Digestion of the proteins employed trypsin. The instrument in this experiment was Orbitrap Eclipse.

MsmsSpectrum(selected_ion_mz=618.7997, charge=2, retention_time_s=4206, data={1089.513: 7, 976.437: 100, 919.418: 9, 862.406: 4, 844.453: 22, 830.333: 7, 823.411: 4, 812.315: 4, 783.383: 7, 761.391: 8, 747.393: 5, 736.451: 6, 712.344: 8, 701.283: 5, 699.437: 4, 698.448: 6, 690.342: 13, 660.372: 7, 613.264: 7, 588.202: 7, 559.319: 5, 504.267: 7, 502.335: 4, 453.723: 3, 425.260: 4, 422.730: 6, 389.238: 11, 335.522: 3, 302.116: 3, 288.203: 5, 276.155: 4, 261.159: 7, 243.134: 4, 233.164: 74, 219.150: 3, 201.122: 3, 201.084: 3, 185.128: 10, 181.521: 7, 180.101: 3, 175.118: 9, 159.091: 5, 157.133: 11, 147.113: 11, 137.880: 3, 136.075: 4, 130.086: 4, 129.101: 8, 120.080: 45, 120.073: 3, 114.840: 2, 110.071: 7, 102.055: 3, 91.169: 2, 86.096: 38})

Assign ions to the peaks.
147.113 [y1], 276.155 [y2], 389.238 [y3], 504.267 [y4], 690.342 [y5], 862.406 [y7], 919.418 [y8], 976.437 [y9], 1089.513 [y10], 261.159 [b2], 129.101 [y1-H2O], 130.086 [y1-NH3], 830.333 [b8-H2O], 233.164 [a2], 243.134 [LE internal], 302.116 [DW internal], 86.096 [imm(L/I)], 102.055 [imm(E)], 120.080 [imm(F)], 159.091 [imm(W)]

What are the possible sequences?
FIGGGDWDLEK (confident, 99%)

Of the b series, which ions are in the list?
b2.

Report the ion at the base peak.
The annotation at m/z 976.437 is y9, which stands for the last 9 residues (GGGDWDLEK), charge 1+.